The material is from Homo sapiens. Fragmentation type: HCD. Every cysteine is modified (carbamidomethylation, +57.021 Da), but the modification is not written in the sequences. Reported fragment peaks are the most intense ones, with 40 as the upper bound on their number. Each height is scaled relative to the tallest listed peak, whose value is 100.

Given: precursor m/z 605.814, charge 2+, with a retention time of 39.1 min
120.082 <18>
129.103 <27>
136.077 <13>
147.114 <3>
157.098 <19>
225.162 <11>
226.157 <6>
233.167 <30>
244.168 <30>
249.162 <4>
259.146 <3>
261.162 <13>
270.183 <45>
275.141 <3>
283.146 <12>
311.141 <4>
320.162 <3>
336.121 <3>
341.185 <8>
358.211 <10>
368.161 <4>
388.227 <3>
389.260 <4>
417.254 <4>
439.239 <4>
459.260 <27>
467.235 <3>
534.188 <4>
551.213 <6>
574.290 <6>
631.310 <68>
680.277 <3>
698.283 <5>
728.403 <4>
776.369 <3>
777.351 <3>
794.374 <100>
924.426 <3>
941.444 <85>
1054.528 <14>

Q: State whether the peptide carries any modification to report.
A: The answer is no.

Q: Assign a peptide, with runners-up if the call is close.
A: GVIFYGDTNPK
Confidence in the match: 0.99
Runners-up: nothing close

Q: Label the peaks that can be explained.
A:
120.082: Imm-F
129.103: a2
136.077: Imm-Y
147.114: y1
157.098: b2
226.157: y2-H2O
233.167: internal-IF-CO
244.168: y2
261.162: internal-IF
270.183: b3
283.146: internal-FY-CO
311.141: internal-FY
336.121: internal-YGD
341.185: y3-NH3
358.211: y3
368.161: internal-FYG
389.260: a4
417.254: b4
459.260: y4
574.290: y5
631.310: y6
776.369: y7-H2O
777.351: y7-NH3
794.374: y7
924.426: y8-NH3
941.444: y8
1054.528: y9

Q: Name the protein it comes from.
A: Sex hormone-binding globulin (SHBG, P04278), residues 82 to 92.

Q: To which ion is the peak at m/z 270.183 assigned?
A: m/z 270.183 is labelled b3, which refers to the first 3 residues (GVI), charge 1+.

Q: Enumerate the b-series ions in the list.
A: b2, b3 and b4.